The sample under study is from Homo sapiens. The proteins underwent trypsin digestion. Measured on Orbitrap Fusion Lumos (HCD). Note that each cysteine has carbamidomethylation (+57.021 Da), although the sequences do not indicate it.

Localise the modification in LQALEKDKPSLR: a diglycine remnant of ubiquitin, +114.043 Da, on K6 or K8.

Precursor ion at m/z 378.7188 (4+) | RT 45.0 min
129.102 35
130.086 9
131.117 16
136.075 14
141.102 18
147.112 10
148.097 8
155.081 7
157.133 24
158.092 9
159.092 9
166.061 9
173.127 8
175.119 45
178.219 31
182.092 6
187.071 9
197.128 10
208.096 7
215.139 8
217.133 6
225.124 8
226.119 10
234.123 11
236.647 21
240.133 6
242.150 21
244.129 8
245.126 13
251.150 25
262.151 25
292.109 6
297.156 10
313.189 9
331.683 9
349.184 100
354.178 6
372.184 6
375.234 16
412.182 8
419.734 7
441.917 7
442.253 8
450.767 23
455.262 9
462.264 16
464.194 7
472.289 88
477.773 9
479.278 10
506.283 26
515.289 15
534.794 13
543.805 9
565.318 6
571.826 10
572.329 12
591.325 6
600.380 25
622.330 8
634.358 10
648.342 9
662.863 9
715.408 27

K6 bears the modification, and the peptide is LQALEK(+114.04)DKPSLR. Ion(s) y5 at 600.380 and y6 at 715.408: match for K6, no match for K8.

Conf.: 98%
Peak labels: {"175.119": "y1", "375.234": "y3", "472.289": "y4", "236.647": "y4²⁺", "600.380": "y5", "715.408": "y6", "479.278": "y7²⁺", "543.805": "y8²⁺", "242.150": "b2", "313.189": "b3", "158.092": "y1-NH3", "455.262": "y4-NH3", "534.794": "y8-H2O²⁺", "225.124": "b2-NH3"}